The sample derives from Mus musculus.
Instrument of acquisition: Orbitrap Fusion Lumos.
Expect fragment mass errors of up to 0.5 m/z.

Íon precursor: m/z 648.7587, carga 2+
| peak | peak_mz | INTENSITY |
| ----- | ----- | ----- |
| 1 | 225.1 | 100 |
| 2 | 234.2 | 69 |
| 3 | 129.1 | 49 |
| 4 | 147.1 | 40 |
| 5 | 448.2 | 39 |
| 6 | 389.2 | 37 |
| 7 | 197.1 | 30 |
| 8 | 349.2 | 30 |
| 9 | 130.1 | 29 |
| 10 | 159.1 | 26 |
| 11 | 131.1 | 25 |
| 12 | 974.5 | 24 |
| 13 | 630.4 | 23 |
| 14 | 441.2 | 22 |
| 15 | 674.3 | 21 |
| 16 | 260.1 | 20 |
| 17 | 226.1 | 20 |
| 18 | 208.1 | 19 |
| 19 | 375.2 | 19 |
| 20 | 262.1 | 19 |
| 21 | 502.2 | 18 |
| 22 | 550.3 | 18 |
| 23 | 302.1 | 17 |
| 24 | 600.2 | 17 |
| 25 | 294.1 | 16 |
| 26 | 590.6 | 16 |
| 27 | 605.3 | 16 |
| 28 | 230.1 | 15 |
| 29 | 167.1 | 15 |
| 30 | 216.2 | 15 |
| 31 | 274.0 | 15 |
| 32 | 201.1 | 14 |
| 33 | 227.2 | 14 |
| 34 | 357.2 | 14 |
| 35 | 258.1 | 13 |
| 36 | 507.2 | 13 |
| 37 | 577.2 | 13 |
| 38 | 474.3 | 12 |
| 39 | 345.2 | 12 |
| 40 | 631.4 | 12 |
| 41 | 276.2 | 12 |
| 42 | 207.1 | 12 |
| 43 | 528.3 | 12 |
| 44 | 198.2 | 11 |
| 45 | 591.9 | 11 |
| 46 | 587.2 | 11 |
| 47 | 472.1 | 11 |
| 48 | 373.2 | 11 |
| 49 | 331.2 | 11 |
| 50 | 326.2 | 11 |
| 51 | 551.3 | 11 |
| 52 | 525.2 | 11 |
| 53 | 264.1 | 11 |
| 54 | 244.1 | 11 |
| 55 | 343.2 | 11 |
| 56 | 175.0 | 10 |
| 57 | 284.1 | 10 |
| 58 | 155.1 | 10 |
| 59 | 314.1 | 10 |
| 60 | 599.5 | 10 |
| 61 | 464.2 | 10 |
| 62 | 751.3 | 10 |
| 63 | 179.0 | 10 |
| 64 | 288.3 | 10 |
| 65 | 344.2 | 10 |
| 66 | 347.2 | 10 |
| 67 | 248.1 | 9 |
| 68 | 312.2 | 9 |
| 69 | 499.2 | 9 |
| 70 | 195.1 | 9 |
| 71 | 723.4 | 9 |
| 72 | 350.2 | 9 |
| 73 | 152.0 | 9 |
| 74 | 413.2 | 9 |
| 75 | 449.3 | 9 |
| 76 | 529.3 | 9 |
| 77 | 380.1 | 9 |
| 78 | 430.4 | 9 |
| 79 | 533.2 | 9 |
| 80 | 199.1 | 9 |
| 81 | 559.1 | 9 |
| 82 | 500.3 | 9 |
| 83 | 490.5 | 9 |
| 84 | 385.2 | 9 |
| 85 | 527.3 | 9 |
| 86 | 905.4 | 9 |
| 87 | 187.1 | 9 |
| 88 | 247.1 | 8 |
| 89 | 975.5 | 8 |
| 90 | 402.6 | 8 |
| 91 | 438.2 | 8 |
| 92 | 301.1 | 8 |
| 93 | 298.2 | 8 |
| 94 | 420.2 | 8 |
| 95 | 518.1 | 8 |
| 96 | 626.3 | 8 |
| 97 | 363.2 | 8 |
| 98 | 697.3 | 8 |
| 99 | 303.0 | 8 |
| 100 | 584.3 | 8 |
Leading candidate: SHS[Phospho]GSSPEVDSK (65%); SHSGSS[Phospho]PEVDSK (20%); SHSGS[Phospho]SPEVDSK (15%)
Too few site-determining ions to place the modification firmly.
Taxon: Mus musculus; Measured neutral mass: 1295.503 Da
Peak annotations, assuming the first: 225.1 -> b2 | 234.2 -> y2 | 129.1 -> y1-H2O | 147.1 -> y1 | 448.2 -> y4 | 197.1 -> a2 | 349.2 -> y3 | 674.3 -> y6 | 294.1 -> b3-H3PO4 | 216.2 -> y2-H2O | 577.2 -> y5 | 207.1 -> b2-H2O | 331.2 -> y3-H2O | 525.2 -> b6-H3PO4 | 751.3 -> b8-H3PO4 | 350.2 -> y3 isotope | 449.3 -> y4 isotope | 905.4 -> y9 | 438.2 -> b5-H3PO4 | 518.1 -> b5-H2O